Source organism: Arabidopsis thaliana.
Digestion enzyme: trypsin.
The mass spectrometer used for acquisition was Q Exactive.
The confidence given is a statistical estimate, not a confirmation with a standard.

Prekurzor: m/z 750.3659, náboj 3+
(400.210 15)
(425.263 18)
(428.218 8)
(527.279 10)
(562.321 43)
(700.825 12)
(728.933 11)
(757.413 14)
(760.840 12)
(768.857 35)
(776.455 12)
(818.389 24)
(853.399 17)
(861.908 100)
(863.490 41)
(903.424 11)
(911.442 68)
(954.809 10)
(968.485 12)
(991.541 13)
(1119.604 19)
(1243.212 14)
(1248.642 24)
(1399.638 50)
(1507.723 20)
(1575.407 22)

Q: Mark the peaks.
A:
425.263 y3
562.321 y4
776.455 y6
863.490 y7
991.541 y8
1119.604 y9
1248.642 y10
1399.638 y11
768.857 y12 2+
818.389 y13 2+
861.908 y14 2+
911.442 y15 2+
428.218 b5
527.279 b6
853.399 y14-NH3 2+

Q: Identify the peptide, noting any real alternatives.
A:
1. AGADIVSVHC[Trioxidation]EQQSTIHLHR	90%

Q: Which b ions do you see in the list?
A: b5 and b6.

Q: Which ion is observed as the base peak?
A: The peak at m/z 861.908 belongs to y14 2+, i.e. the last 14 residues (SVHCEQQSTIHLHR), charge 2+.

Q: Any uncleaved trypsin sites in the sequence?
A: The peptide contains none.